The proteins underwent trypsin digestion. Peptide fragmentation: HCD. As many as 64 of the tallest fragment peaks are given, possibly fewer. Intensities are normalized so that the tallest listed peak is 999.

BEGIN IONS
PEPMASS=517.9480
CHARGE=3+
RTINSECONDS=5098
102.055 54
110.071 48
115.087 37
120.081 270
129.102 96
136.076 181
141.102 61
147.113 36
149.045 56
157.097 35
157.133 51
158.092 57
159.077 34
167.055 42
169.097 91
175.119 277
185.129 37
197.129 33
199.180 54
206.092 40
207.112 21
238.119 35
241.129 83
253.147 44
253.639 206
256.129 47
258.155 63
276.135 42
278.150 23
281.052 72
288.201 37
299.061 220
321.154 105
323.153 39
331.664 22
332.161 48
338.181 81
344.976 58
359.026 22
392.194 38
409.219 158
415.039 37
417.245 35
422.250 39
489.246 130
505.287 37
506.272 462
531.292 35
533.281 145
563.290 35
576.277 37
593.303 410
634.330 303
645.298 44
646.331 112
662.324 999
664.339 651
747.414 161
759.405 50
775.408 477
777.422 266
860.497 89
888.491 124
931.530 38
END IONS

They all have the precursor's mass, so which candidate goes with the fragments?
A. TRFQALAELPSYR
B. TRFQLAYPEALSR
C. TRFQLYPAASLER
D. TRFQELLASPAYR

Option: D; peptide: TRFQELLASPAYR. Per candidate, the matched b and y ions number 4 for A, 3 for B, 4 for C and 14 for D.

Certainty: 99%
Peak annotations:
imm E 102.06
imm F 120.08
imm Y 136.08
int PA-28 141.10
int LA-28 157.13
y1-17 158.09
int AS 159.08
int PA 169.10
y1 175.12
int LA 185.13
int ASP-18 238.12
b2-17 241.13
y4^2 253.64
int ASP 256.13
b2 258.16
int FQ 276.14
y2-17 321.15
b5-17^2 323.15
b5^2 331.66
int PAY 332.16
y2 338.18
y3-17 392.19
y3 409.22
y4-17 489.25
a4 505.29
y4 506.27
b4 533.28
y5-17 576.28
y5 593.30
a5 634.33
b5-17 645.30
y6-18 646.33
b5 662.32
y6 664.34
a6 747.41
b6 775.41
y7 777.42
a7 860.50
b7 888.49